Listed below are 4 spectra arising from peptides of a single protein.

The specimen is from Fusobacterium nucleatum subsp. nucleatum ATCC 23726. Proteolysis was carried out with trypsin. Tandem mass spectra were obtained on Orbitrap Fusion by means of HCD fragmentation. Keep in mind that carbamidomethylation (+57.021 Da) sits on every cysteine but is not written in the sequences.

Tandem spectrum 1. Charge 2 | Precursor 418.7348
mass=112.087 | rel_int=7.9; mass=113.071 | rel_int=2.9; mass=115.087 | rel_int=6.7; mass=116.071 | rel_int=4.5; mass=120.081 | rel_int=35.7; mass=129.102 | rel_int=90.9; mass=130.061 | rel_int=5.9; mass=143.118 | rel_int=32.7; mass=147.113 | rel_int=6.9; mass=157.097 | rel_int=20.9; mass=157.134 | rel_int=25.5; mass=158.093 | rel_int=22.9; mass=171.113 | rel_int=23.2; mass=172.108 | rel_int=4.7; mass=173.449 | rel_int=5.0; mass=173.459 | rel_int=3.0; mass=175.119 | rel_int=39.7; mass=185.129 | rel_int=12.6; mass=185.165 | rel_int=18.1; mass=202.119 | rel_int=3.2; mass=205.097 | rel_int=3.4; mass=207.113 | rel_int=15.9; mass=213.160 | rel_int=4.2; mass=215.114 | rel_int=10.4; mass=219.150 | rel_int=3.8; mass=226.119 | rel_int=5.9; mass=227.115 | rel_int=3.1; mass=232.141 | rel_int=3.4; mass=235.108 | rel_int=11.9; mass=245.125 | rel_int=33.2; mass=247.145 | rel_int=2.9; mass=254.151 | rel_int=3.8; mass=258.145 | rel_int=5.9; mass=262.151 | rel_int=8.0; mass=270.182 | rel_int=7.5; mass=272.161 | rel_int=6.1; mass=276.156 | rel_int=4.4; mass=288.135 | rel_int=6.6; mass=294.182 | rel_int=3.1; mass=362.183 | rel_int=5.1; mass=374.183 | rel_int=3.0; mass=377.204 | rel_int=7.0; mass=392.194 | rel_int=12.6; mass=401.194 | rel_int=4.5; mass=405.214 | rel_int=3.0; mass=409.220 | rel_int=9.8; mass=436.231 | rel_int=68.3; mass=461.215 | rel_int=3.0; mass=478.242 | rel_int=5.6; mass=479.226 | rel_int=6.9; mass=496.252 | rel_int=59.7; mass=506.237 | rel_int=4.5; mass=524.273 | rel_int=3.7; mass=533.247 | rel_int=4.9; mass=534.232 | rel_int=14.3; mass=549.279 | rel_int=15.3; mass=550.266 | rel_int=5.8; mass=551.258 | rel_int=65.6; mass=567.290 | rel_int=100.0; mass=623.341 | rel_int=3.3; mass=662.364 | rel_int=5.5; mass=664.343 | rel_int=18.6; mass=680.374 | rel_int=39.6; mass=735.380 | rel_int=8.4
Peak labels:
m/z 175.12: y1
m/z 262.15: y2
m/z 409.22: y3
m/z 496.25: y4
m/z 567.29: y5
m/z 680.37: y6
m/z 157.10: b2
m/z 270.18: b3
m/z 158.09: y1-17
m/z 245.13: y2-17
m/z 392.19: y3-17
m/z 478.24: y4-18
m/z 479.23: y4-17
m/z 549.28: y5-18
m/z 550.27: y5-17
m/z 129.10: a2
m/z 157.13: int IA-28
m/z 185.13: int IA
m/z 185.17: int VI-28
m/z 207.11: int SF-28
m/z 213.16: int VI
m/z 235.11: int SF
m/z 254.15: int IAS-18
m/z 272.16: int IAS
m/z 112.09: imm R-17
m/z 120.08: imm F
Rank 1: GVIASFSR (secure)

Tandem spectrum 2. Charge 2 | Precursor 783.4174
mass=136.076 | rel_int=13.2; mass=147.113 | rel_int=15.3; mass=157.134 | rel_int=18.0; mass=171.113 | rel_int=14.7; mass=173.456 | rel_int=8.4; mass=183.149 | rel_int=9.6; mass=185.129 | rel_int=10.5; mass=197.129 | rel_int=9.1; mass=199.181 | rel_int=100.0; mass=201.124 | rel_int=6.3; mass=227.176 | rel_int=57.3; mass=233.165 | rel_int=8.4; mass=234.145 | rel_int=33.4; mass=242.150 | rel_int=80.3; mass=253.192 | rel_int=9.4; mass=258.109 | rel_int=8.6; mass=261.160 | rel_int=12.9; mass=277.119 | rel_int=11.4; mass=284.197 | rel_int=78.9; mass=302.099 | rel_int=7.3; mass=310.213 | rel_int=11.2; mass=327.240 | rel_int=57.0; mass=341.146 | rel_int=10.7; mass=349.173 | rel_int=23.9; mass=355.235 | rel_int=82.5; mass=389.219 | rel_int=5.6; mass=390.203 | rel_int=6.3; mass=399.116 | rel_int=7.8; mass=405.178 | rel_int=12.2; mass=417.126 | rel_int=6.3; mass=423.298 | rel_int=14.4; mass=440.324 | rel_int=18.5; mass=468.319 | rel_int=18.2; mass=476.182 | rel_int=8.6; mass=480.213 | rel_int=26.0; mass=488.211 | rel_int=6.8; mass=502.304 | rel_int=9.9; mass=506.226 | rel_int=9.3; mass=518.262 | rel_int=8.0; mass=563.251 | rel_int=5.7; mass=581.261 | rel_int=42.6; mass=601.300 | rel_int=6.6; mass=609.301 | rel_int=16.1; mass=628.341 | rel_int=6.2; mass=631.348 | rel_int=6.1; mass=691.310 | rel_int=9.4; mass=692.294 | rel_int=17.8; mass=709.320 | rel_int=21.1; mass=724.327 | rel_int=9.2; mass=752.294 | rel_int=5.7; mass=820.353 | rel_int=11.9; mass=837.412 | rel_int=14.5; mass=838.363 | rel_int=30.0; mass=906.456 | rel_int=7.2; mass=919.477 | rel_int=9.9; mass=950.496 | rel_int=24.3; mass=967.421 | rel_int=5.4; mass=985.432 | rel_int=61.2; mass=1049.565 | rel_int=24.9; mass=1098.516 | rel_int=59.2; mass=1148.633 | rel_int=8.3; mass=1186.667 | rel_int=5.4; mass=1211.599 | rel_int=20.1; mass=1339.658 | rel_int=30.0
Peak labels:
m/z 147.11: y1
m/z 234.15: y2
m/z 349.17: y3
m/z 480.21: y4
m/z 581.26: y5
m/z 709.32: y6
m/z 838.36: y7
m/z 985.43: y8
m/z 1098.52: y9
m/z 1211.60: y10
m/z 1339.66: y12
m/z 227.18: b2
m/z 284.20: b3
m/z 355.24: b4
m/z 468.32: b5
m/z 563.25: y5-18
m/z 691.31: y6-18
m/z 692.29: y6-17
m/z 820.35: y7-18
m/z 967.42: y8-18
m/z 199.18: a2
m/z 327.24: a4
m/z 440.32: a5
m/z 157.13: int AI-28
m/z 171.11: int LG
m/z 185.13: int AI
m/z 233.17: int LF-28
m/z 242.15: int LGA
m/z 258.11: int EQ
m/z 261.16: int LF
m/z 277.12: int FE
m/z 390.20: int LFE
m/z 405.18: int FEQ
m/z 476.18: int QTMD
m/z 506.23: int FEQT
m/z 518.26: int LFEQ
Rank 1: ILGAILFEQTMDSK (secure)

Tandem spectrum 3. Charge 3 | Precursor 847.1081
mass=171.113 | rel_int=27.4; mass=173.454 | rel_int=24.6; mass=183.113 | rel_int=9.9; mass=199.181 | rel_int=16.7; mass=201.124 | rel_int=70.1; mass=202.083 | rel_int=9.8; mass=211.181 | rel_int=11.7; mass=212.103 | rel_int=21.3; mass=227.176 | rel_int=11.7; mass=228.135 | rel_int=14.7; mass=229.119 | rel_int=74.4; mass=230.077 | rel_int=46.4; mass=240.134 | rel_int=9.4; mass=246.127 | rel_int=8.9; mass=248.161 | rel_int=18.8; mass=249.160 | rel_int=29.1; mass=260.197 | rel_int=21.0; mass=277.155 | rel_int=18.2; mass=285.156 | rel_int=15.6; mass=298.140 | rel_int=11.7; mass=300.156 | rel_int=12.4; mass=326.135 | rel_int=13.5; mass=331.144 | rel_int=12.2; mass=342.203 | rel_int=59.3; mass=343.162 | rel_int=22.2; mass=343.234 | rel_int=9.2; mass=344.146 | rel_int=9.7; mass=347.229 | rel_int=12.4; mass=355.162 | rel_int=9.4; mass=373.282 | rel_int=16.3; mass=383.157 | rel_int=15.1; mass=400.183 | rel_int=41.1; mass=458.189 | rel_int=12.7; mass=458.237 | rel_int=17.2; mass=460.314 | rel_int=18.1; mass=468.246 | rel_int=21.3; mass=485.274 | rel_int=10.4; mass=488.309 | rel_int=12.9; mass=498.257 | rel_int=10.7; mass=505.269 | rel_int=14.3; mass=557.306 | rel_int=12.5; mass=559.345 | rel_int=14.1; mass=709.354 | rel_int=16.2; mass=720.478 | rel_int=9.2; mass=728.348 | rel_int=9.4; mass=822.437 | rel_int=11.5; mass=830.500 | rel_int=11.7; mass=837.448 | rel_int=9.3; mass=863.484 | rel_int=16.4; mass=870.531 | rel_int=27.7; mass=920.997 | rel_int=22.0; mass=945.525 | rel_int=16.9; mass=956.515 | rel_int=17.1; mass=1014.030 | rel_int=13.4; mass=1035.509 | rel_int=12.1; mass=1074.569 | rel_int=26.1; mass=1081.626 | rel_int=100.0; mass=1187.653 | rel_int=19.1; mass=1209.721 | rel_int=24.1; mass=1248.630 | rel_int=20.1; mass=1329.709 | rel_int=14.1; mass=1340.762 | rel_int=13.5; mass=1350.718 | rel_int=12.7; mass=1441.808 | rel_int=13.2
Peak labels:
m/z 260.20: y2
m/z 373.28: y3
m/z 488.31: y4
m/z 559.35: y5
m/z 870.53: y8
m/z 1081.63: y10
m/z 1209.72: y11
m/z 1340.76: y12
m/z 1441.81: y13
m/z 863.48: y16^2
m/z 921.00: y17^2
m/z 956.52: y18^2
m/z 1014.03: y19^2
m/z 171.11: b2
m/z 285.16: b3
m/z 400.18: b4
m/z 383.16: b4-17
m/z 300.16: int LDA
m/z 342.20: int DLL
m/z 343.16: int LND
m/z 344.15: int DLD
m/z 458.19: int NDLD
m/z 498.26: int PTLAD
Rank 1: GLNDLDADGVQTMKPNPTLADLLK (secure)

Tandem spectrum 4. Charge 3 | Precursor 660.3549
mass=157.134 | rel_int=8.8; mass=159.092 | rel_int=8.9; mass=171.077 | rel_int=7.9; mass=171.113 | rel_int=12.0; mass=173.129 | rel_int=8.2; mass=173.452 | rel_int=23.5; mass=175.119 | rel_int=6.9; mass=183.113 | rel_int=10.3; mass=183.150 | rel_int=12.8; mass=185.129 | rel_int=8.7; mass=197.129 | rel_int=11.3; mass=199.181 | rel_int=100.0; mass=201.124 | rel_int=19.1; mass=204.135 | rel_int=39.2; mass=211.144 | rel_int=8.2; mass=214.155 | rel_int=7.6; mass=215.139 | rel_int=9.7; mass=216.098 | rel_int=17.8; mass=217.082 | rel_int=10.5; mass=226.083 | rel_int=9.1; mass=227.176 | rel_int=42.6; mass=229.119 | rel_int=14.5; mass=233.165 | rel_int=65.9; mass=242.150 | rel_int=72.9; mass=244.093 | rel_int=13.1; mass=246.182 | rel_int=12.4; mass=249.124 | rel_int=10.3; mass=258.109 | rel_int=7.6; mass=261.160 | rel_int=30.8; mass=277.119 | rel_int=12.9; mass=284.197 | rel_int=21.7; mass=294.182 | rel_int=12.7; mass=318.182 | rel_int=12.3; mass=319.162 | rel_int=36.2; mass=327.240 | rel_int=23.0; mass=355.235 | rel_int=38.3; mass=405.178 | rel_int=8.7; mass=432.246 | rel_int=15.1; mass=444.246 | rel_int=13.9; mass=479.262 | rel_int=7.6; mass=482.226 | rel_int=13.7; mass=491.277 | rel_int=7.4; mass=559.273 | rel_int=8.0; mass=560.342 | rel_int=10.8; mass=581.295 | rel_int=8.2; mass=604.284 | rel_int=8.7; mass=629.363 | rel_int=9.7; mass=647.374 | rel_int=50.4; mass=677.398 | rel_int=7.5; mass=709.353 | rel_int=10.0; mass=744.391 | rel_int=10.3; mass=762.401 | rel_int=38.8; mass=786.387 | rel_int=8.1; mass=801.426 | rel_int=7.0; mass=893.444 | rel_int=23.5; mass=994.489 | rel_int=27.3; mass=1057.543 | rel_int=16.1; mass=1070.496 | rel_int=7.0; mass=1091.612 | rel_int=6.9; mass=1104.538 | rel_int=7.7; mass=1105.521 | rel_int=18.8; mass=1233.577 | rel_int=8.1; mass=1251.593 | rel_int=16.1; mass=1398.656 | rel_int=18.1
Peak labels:
m/z 204.14: y2
m/z 319.16: y3
m/z 432.25: y4
m/z 560.34: y5
m/z 647.37: y6
m/z 762.40: y7
m/z 893.44: y8
m/z 994.49: y9
m/z 1251.59: y11
m/z 1398.66: y12
m/z 227.18: b2
m/z 284.20: b3
m/z 355.24: b4
m/z 629.36: y6-18
m/z 744.39: y7-18
m/z 1104.54: y10-18
m/z 1105.52: y10-17
m/z 1233.58: y11-18
m/z 199.18: a2
m/z 327.24: a4
m/z 157.13: int AI-28
m/z 171.11: int LG
m/z 185.13: int AI
m/z 201.12: int ID-28
m/z 229.12: int ID
m/z 233.17: int LF-28
m/z 242.15: int LGA
m/z 249.12: int FE-28
m/z 258.11: int EQ
m/z 261.16: int LF
m/z 277.12: int FE
m/z 405.18: int FEQ
m/z 444.25: int DSKI
Rank 1: ILGAILFEQTMDSKIDGK (secure)

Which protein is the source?
Fructose-bisphosphate aldolase class 1 (fda, Q8RGH3).

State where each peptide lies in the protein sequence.
ILGAILFEQTMDSK (67-80), ILGAILFEQTMDSKIDGK (67-84), GLNDLDADGVQTMKPNPTLADLLK (105-128), GVIASFSR (256-263).

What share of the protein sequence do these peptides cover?
Residues covered: 50; residues in the protein: 295; coverage: 17%.